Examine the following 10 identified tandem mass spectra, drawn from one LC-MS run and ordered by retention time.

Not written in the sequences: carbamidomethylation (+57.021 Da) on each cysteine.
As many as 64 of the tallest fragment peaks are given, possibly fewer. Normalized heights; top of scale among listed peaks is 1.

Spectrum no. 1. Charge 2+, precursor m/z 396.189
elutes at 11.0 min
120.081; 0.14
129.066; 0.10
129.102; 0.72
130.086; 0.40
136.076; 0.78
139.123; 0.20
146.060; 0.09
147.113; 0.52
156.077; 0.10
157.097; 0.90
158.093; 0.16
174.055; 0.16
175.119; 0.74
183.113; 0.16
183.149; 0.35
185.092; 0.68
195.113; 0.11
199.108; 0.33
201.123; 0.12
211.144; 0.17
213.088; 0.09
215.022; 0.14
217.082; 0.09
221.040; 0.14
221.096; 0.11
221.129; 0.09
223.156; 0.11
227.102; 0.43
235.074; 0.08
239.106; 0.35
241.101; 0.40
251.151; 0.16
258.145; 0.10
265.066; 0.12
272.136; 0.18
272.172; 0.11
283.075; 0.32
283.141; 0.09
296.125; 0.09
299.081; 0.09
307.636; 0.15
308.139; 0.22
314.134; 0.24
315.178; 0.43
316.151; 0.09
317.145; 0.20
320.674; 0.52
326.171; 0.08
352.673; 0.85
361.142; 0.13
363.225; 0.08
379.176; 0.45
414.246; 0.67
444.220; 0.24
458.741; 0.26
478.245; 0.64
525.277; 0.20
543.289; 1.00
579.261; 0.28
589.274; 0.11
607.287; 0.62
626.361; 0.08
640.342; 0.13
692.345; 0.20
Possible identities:
1) SPEVGM[+15.9949]R - 99%
Modifications: oxidation on M6 | Monoisotopic mass: 790.3643 Da | Explained intensity: 46%
Matched peaks: 157.097 = a2 | 158.093 = y1-NH3 | 175.119 = y1 | 185.092 = b2 | 296.125 = b3-H2O | 314.134 = b3 | 315.178 = y3-CH4SO | 320.674 = y6-CH4SO++ | 326.171 = internal-PEV | 352.673 = y6++ | 379.176 = y3 | 414.246 = y4-CH4SO | 478.245 = y4 | 543.289 = y5-CH4SO | 589.274 = y5-H2O | 607.287 = y5 | 640.342 = y6-CH4SO

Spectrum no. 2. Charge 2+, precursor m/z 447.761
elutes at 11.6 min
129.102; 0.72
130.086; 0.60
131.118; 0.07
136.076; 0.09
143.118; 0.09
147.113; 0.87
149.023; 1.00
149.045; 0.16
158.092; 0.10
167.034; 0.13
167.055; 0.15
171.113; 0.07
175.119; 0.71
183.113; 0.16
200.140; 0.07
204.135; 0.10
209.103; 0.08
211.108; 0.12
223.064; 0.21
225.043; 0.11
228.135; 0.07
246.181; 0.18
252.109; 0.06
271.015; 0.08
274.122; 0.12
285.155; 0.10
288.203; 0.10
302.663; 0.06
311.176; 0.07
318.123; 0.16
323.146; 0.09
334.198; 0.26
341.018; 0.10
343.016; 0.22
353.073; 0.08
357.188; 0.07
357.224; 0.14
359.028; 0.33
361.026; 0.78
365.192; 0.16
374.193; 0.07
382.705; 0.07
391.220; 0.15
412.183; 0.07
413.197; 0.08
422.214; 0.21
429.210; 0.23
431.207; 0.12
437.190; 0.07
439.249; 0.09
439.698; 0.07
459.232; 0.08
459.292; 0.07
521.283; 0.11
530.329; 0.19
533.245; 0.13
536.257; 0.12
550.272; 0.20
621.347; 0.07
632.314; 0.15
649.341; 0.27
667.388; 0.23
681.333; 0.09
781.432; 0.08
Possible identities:
1) LNHANVVK - 99%
Modifications: none | Monoisotopic mass: 893.5083 Da | Explained intensity: 44%
Matched peaks: 129.102 = y1-H2O | 130.086 = y1-NH3 | 147.113 = y1 | 200.140 = a2 | 211.108 = b2-NH3 | 228.135 = b2 | 246.181 = y2 | 285.155 = internal-ANV | 323.146 = internal-NHA | 334.198 = y6++ | 365.192 = b3 | 382.705 = y7-NH3++ | 391.220 = y7++ | 422.214 = internal-HANV | 437.190 = internal-NHAN | 439.249 = prec-NH3++ | 459.292 = y4 | 530.329 = y5 | 533.245 = b5-NH3 | 550.272 = b5 | 621.347 = a6 | 632.314 = b6-NH3 | 649.341 = b6 | 667.388 = y6 | 781.432 = y7

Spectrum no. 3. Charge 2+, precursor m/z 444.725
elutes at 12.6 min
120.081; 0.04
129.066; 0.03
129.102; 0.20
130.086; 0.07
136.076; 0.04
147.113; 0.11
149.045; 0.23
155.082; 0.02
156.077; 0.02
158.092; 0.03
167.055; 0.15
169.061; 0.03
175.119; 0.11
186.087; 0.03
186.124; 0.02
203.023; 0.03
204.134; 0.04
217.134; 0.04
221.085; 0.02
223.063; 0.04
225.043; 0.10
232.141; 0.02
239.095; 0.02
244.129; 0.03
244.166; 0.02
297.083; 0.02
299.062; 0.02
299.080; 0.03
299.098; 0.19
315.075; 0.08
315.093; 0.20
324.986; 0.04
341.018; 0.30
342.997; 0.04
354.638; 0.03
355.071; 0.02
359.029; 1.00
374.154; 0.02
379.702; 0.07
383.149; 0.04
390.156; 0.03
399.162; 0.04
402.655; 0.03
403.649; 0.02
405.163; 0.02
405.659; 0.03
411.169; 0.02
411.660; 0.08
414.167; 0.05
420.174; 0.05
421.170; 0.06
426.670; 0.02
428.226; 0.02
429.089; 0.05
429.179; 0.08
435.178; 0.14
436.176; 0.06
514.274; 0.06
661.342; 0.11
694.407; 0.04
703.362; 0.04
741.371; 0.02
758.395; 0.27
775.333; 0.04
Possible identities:
1) GQNEEALK - 85%
2) another sequence or form - 15%
Modifications: none | Monoisotopic mass: 887.4349 Da | Explained intensity: 12%
Matched peaks: 129.102 = y1-H2O | 130.086 = y1-NH3 | 147.113 = y1 | 158.092 = a2 | 169.061 = b2-NH3 | 186.087 = b2 | 411.169 = b4-H2O | 429.179 = b4 | 703.362 = y6

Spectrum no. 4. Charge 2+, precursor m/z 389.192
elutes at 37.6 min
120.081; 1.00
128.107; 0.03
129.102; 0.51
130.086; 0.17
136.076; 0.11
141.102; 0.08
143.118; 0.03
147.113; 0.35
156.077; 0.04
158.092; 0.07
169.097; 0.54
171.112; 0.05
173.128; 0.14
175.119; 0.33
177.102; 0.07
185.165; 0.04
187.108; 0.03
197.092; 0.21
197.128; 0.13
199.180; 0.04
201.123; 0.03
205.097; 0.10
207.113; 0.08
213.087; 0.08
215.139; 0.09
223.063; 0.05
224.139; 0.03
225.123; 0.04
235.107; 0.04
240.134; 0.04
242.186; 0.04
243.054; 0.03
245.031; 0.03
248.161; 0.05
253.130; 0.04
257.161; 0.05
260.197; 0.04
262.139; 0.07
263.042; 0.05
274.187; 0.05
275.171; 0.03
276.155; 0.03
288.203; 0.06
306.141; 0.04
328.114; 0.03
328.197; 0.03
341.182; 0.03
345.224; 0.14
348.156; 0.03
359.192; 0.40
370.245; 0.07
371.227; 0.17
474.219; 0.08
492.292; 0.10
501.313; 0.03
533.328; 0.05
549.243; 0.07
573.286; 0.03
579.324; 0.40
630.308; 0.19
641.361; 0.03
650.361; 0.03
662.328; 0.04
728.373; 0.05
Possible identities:
1) FGVDPDK - 99%
Modifications: none | Monoisotopic mass: 776.3705 Da | Explained intensity: 42%
Matched peaks: 120.081 = immonium F | 129.102 = y1-H2O | 130.086 = y1-NH3 | 147.113 = y1 | 177.102 = a2 | 205.097 = b2 | 262.139 = y2 | 328.114 = internal-DPD | 341.182 = y3-H2O | 359.192 = y3 | 474.219 = y4 | 573.286 = y5 | 630.308 = y6

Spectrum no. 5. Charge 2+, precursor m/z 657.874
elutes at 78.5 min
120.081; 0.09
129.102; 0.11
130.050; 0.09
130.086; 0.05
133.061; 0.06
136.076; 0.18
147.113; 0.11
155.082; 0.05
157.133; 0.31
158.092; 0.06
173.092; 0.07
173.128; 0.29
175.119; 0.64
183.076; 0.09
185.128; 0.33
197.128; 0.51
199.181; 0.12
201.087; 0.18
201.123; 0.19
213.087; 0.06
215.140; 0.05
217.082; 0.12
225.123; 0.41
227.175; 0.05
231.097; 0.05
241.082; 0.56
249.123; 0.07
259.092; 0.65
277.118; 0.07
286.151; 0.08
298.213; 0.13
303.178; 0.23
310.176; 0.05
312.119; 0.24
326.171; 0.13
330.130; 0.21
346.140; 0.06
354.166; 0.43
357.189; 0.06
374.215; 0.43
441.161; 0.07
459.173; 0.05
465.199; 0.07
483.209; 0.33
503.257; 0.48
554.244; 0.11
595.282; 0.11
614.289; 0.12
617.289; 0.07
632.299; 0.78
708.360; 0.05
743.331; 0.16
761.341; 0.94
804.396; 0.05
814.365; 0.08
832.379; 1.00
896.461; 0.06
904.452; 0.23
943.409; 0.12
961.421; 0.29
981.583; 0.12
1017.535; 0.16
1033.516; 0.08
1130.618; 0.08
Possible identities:
1) ALLLTDQHLYK - 90%
Modifications: none | Monoisotopic mass: 1313.7343 Da | Explained intensity: 13%
Matched peaks: 129.102 = y1-H2O | 130.086 = y1-NH3 | 136.076 = immonium Y | 147.113 = y1 | 157.133 = a2 | 185.128 = b2 | 298.213 = b3 | 310.176 = y2 | 904.452 = y7 | 1017.535 = y8 | 1130.618 = y9

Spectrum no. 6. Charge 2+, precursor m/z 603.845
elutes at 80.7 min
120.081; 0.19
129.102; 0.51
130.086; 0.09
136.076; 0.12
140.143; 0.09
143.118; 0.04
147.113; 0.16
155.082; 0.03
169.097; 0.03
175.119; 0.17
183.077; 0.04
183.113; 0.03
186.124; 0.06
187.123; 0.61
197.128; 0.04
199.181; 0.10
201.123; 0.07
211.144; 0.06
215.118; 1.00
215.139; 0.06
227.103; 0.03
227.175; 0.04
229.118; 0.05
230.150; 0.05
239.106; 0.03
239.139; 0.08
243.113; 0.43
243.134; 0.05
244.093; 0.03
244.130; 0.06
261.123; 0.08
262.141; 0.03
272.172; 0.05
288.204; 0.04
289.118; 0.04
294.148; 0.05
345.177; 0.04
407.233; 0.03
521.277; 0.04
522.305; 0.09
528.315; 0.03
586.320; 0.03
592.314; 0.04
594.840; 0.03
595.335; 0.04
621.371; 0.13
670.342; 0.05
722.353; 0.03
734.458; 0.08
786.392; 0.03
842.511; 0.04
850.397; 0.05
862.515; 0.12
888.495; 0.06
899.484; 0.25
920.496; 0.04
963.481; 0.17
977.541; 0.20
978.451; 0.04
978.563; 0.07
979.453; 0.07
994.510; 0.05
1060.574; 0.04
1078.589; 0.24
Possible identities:
1) KTDQLVSFLR - 99%
Modifications: none | Monoisotopic mass: 1205.6768 Da | Explained intensity: 22%
Matched peaks: 120.081 = immonium F | 175.119 = y1 | 230.150 = b2 | 288.204 = y2 | 345.177 = b3 | 522.305 = y4 | 586.320 = b5 | 594.840 = prec-H2O++ | 595.335 = prec-NH3++ | 621.371 = y5 | 734.458 = y6 | 862.515 = y7 | 977.541 = y8 | 1060.574 = y9-H2O | 1078.589 = y9

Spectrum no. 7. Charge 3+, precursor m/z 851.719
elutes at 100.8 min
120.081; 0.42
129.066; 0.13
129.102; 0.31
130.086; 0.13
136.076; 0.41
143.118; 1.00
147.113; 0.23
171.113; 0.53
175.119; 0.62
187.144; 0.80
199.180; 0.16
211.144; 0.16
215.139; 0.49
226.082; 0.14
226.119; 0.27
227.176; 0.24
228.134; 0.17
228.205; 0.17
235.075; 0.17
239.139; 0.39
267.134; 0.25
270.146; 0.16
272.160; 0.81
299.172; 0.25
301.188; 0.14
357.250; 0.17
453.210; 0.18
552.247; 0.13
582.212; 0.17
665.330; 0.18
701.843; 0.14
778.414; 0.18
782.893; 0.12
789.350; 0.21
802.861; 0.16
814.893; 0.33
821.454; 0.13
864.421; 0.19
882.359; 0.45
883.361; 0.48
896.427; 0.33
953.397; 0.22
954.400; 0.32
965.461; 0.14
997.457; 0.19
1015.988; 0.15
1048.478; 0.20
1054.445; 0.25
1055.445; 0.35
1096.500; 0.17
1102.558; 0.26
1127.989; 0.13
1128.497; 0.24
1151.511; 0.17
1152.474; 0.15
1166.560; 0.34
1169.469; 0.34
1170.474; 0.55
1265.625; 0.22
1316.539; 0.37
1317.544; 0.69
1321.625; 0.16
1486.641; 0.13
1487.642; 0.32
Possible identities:
1) AVQCTSDYPEHVCEVLLTM[+15.9949]ER - 99%
Modifications: oxidation on M19 | Monoisotopic mass: 2552.1345 Da | Explained intensity: 33%
Matched peaks: 136.076 = immonium Y | 143.118 = a2 | 171.113 = b2 | 175.119 = y1 | 299.172 = b3 | 552.247 = y4 | 665.330 = y5 | 701.843 = y11++ | 778.414 = y6 | 782.893 = y13-CH4SO++ | 814.893 = y13++ | 864.421 = y14-CH4SO++ | 896.427 = y14++ | 965.461 = y16-CH4SO++ | 997.457 = y16++ | 1102.558 = y9-CH4SO | 1127.989 = y18++ | 1128.497 = y18++ M+1 | 1166.560 = y9 | 1265.625 = y10

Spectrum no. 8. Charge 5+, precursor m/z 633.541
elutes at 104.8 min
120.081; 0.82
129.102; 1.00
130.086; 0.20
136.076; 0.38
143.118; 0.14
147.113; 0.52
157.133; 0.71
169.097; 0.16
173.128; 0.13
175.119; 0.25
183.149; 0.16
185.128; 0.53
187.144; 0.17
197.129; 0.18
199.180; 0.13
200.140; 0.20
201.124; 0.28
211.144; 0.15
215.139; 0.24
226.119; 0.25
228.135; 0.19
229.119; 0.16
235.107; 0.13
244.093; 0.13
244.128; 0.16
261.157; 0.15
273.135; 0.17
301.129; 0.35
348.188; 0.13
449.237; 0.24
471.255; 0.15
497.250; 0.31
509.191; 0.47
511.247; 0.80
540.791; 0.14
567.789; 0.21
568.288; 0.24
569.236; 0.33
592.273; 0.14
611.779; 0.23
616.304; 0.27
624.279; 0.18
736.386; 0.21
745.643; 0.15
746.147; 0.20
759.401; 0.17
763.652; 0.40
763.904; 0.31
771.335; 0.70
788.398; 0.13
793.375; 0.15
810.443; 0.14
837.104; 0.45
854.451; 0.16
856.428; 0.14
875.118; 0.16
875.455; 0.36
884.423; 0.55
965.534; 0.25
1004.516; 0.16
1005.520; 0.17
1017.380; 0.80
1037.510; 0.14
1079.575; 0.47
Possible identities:
1) IALDKNPETRPSAAQLLEHPFVSSITSNK - 90%
Modifications: none | Monoisotopic mass: 3162.6673 Da | Explained intensity: 37%
Matched peaks: 120.081 = immonium F | 129.102 = y1-H2O | 130.086 = y1-NH3 | 147.113 = y1 | 157.133 = a2 | 185.128 = b2 | 244.128 = y2-NH3 | 261.157 = y2 | 348.188 = y3 | 449.237 = y4 | 471.255 = internal-LDKN | 736.386 = y7 | 788.398 = b15-NH3++ | 837.104 = y23+++ | 875.118 = y24+++ | 875.455 = y24+++ M+1 | 965.534 = b18-H2O++ | 1004.516 = y19-H2O++ | 1079.575 = y10

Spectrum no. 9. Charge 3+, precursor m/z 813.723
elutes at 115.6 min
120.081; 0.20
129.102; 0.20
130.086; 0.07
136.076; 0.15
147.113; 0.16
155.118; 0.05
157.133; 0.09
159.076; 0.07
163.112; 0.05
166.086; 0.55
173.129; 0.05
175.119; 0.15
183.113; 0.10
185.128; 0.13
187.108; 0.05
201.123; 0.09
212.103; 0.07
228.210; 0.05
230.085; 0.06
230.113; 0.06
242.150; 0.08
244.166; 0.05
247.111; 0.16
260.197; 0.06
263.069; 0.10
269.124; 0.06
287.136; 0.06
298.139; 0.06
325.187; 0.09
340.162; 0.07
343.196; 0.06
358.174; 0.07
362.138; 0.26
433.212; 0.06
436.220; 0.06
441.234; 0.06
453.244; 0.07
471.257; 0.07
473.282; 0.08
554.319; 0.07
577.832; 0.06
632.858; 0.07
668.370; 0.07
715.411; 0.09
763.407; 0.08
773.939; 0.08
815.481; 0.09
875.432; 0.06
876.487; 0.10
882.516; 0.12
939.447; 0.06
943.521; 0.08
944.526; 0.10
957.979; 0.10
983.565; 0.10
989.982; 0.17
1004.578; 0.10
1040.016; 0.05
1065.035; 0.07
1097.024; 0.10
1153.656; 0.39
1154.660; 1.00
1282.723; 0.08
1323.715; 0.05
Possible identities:
1) VM[+15.9949]DVTEDEEEEIKLEINM[+15.9949]LK - 90%
Modifications: oxidation on M2 and oxidation on M18 | Monoisotopic mass: 2438.1444 Da | Explained intensity: 25%
Matched peaks: 129.102 = y1-H2O | 130.086 = y1-NH3 | 147.113 = y1 | 183.113 = b2-CH4SO | 247.111 = b2 | 260.197 = y2 | 298.139 = b3-CH4SO | 362.138 = b3 | 763.407 = y6 | 876.487 = y7 | 939.447 = y15++ | 957.979 = y16-CH4SO++ | 989.982 = y16++ | 1004.578 = y8 | 1065.035 = y18-CH4SO++ | 1097.024 = y18++
Probable second peptide in the scan: LAGTQPLEVLEAVQR (2+, m/z 812.46): 175.119 = y1 | 185.128 = b2 | 242.150 = b3 | 343.196 = b4 | 471.257 = b5 | 473.282 = y4 | 715.411 = y6 | 943.521 = y8 | 1153.656 = y10

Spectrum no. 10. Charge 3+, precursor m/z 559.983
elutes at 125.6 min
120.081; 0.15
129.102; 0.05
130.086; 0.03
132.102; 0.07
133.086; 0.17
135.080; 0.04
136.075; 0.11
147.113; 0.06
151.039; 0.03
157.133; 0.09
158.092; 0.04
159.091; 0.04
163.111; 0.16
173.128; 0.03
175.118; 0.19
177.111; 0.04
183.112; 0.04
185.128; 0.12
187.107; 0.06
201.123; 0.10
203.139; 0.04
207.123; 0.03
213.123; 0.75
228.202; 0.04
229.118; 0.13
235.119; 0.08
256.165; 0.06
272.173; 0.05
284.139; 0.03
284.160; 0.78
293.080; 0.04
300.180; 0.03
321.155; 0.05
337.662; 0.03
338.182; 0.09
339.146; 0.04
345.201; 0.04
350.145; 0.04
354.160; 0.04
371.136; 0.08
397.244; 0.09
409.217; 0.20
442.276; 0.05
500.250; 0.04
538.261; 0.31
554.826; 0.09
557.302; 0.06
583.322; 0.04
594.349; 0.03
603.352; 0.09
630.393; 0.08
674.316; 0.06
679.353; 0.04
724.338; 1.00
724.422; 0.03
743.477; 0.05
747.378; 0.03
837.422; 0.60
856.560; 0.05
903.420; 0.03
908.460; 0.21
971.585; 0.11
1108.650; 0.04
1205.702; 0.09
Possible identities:
1) IDLMPHDLITQLLR - 90%
Modifications: none | Monoisotopic mass: 1676.9284 Da | Explained intensity: 15%
Matched peaks: 158.092 = y1-NH3 | 175.118 = y1 | 201.123 = a2 | 229.118 = b2 | 554.826 = y9++ | 594.349 = y10-H2O++ | 603.352 = y10++ | 630.393 = y5 | 743.477 = y6 | 856.560 = y7 | 971.585 = y8 | 1108.650 = y9 | 1205.702 = y10

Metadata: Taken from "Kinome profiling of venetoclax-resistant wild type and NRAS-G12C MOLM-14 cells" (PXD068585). Sample origin: Homo sapiens. Cell lysates (1 mg protein) enriched on multiplexed kinase inhibitor beads, eluted, reduced/alkylated, trypsin digested, C18 desalted; 120-min C18 nanoLC gradient, Orbitrap DDA (HCD, 20 dependent scans). Proteolysis was carried out with trypsin. Acquisition details: instrument Q Exactive HF, fragmentation HCD.